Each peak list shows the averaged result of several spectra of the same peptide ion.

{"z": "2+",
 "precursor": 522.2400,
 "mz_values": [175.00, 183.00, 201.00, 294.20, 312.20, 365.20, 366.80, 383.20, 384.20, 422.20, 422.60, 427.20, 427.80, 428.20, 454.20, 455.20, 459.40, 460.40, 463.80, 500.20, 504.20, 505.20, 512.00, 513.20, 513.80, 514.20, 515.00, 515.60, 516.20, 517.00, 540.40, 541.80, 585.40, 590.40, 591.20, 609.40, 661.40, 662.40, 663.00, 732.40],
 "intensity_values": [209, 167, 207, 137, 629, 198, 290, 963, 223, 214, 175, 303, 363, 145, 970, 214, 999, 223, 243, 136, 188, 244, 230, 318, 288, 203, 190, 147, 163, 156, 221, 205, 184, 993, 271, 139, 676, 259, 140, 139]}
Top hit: E(-18.01)AEAAMFHR
Conf.: near certain
Alternatives: n/a
Modifications: cyclisation to pyroglutamate on E1 | Chemical formula: C45H66N14O13S | Intensity explained: 61% | Bond coverage: 5 of 8 | Residues the ladder does not order: E1-A2, F7-R9
Peaks accounted for:
m/z 183.00: b_2
m/z 294.20: b_3-H2O or y_2-H2O
m/z 312.20: y_2 or b_3
m/z 365.20: b_4-H2O
m/z 366.80: y_6^2+
m/z 383.20: b_4
m/z 384.20: b_4 13C
m/z 454.20: b_5
m/z 455.20: b_5 13C
m/z 459.40: y_3
m/z 460.40: y_3 13C
m/z 513.20: precursor-H2O^2+
m/z 585.40: b_6
m/z 590.40: y_4
m/z 661.40: y_5
m/z 662.40: y_5 13C
m/z 732.40: y_6 or b_7

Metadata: Organism of origin: Danio rerio. Precursors were fragmented using CID. Expect fragment mass errors of up to 0.5 m/z.